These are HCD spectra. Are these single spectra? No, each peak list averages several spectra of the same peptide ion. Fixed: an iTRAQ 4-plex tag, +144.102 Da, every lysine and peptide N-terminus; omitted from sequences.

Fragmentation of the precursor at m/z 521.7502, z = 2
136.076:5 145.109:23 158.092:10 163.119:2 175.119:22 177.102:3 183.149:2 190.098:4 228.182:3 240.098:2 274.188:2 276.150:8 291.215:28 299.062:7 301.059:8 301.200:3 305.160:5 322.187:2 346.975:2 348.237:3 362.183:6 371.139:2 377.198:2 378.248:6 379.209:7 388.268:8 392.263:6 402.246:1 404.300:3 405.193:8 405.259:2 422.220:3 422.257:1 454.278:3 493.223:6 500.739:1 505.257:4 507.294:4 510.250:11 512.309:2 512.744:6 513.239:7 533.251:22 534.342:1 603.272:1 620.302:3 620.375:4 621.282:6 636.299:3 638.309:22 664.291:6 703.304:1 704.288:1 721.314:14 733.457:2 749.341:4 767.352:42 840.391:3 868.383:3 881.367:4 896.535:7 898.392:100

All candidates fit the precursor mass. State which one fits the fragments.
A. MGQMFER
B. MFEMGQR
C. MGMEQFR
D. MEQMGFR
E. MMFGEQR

D
b and y ions that find a matching peak: 4 for A, 5 for B, 6 for C, 12 for D and 5 for E.

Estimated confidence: firm, 99%
Fragment ions: y6+ at 767.352 | cleaved tag at 145.109 | y1+ at 175.119 | b3+ at 533.251 | y5+ at 638.309 | b5+ at 721.314 | y4+ at 510.250 | y1-NH3+ at 158.092 | b1+ at 276.150 | b2+ at 405.193 | y3+ at 379.209 | precursor-NH3++ at 513.239 | b4+ at 664.291 | y3-NH3+ at 362.183 | y5-NH3+ at 621.282 | y4-NH3+ at 493.223 | precursor-H2O++ at 512.744 | y2-NH3+ at 305.160 | y6-H2O+ at 749.341 | a3+ at 505.257 | a6+ at 840.391 | b6+ at 868.383 | a4+ at 636.299 | a2+ at 377.198 | y2+ at 322.187 | b5-NH3+ at 704.288 | b5-H2O+ at 703.304